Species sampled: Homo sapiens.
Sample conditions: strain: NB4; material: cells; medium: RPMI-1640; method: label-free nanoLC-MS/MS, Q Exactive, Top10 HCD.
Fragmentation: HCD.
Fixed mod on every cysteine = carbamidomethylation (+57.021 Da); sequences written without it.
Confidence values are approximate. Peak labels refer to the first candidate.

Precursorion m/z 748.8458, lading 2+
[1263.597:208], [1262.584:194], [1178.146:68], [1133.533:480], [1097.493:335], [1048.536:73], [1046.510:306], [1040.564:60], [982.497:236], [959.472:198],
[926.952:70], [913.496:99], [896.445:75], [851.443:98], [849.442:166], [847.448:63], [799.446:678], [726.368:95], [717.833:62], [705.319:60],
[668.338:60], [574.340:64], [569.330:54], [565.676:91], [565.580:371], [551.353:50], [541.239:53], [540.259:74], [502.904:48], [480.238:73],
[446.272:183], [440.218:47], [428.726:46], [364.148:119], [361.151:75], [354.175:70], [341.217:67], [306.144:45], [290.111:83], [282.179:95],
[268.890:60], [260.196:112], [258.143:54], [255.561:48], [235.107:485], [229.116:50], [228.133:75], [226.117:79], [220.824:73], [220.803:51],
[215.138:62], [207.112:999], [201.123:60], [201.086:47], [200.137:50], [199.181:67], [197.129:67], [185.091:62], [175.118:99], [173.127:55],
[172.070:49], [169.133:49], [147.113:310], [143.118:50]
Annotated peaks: y1 +K 147.113, y2 +I 260.196, y3 +W 446.272, y4 +Q 574.340, y6 +PQ 799.446, y7 +C 959.472, y7^2 480.238, y8 +S 1046.510, y9 +S 1133.533, y10 +E 1262.584, y11^2 +F 705.319, b2 +SF 235.107, b3 +E 364.148, a2 207.112, int(PQ) 226.117, int(PQQ) 354.175, y10 isotope 1263.597
Proposed peptide: SFESSCPQQWIK, 0.99
Modifications: only the fixed ones; Chemical formula: C66H97N17O21S; Theoretical neutral mass: 1495.6766 Da; Bond coverage: 10 of 11; Protein's organism: Homo sapiens; Precursor neutral mass: 1495.677 Da; Residues whose order the peaks leave open: P7-Q8